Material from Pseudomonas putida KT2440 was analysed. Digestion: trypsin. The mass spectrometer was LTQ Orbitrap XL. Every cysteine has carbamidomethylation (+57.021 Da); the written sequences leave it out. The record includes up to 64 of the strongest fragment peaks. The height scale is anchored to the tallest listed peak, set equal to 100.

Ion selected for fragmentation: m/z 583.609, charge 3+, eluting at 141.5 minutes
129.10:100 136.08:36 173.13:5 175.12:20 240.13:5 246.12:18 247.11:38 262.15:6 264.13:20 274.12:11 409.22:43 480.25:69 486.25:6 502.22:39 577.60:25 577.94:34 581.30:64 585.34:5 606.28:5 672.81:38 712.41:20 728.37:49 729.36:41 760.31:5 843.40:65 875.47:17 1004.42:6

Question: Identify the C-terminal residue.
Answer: Arginine [R].

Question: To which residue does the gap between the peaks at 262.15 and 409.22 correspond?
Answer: Gap of 147.07 observed, consistent with residue mass 147.07 for phenylalanine (F).

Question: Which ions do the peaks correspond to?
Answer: 136.08 is immonium Y; 175.12 is y1; 262.15 is y2; 264.13 is a2; 274.12 is b2-H2O; 409.22 is y3; 480.25 is y4; 486.25 is y8 2+; 502.22 is b4-H2O; 577.60 is prec-H2O 3+; 577.94 is prec-NH3 3+; 581.30 is y5; 606.28 is y10-H2O 2+; 672.81 is y11 2+; 728.37 is y6; 729.36 is y12 2+; 760.31 is b6-H2O; 843.40 is y7; 1004.42 is b8-NH3

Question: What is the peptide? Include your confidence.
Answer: QYLDEEKDFTAFSR
Posterior probability: 99%

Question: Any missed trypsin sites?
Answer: 1: after K7.

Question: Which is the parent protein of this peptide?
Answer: Nucleoid-associated protein PP_0973 (PP_0973, Q88P80), residues 72 to 85.

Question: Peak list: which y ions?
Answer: y1, y2, y3, y4, y5, y6, y7, y8, y11 and y12.

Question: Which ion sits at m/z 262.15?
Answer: The peak at m/z 262.15 is y2: the last 2 residues (SR), charge 1+.